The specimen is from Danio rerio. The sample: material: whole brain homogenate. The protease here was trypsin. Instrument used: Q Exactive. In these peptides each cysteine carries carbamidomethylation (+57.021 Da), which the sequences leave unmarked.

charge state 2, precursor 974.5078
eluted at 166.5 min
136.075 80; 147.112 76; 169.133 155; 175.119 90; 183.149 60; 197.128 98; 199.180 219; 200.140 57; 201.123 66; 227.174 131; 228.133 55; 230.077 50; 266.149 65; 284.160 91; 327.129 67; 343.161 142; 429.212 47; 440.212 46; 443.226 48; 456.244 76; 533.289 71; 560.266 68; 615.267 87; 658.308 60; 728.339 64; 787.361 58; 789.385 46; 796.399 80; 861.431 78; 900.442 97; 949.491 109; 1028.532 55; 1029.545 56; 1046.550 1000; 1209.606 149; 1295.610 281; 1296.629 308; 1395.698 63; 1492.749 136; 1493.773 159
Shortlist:
1. ILNDPVSYPPTFSQELK, near certain, 99%
Modified residues: none
Monoisotopic mass: 1946.9989 Da
Precursor mass error: +1.1 ppm
Backbone bonds with an ion: 8 of 16
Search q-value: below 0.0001
Source protein: G protein-coupled receptor kinase (grk1b, Q49HN0)
Species: Danio rerio
Neutral mass: 1947.001 Da
Stretches of unproven order: N3-D4, P10-L16
Explained peaks: 136.08 imm. Y | 147.11 y1 | 169.13 int(PV-CO) | 197.13 int(PV) | 199.18 a2 | 200.14 int(LN-CO) | 227.17 b2 | 228.13 int(LN) | 230.08 int(ND) | 266.15 int(PVS-H2O) | 284.16 int(PVS) | 327.13 int(NDP) | 343.16 int(LND) | 440.21 int(LNDP) | 443.23 int(PPTF) | 456.24 b4 | 861.43 y15²⁺ | 949.49 y8 | 1028.53 y9-H2O | 1046.55 y9 | 1209.61 y10 | 1296.63 y11 | 1395.70 y12 | 1492.75 y13